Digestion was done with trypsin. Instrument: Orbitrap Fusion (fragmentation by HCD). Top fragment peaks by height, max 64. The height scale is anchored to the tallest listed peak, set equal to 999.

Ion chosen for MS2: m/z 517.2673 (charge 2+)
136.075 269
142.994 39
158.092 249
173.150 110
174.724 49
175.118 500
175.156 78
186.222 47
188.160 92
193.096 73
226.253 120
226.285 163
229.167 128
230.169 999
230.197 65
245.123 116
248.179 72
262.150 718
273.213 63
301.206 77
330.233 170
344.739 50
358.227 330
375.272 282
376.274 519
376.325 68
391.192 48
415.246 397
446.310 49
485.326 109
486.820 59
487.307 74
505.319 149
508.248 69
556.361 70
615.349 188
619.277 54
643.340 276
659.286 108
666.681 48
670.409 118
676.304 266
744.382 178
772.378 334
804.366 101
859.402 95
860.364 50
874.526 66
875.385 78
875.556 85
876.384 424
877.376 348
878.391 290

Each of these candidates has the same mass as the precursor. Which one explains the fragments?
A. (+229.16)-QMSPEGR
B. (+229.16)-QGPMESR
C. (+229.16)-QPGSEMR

Option B.

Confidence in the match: 0.95
Fragment assignments: 158.092 = y(1)-NH3+; 175.118 = y(1)+; 230.169 = cleaved tag; 245.123 = y(2)-NH3+; 262.150 = y(2)+; 330.233 = a(1)+; 358.227 = b(1)+; 391.192 = y(3)+; 415.246 = b(2)+; 615.349 = a(4)+; 619.277 = y(5)+; 643.340 = b(4)+; 659.286 = y(6)-NH3+; 676.304 = y(6)+; 744.382 = a(5)+; 772.378 = b(5)+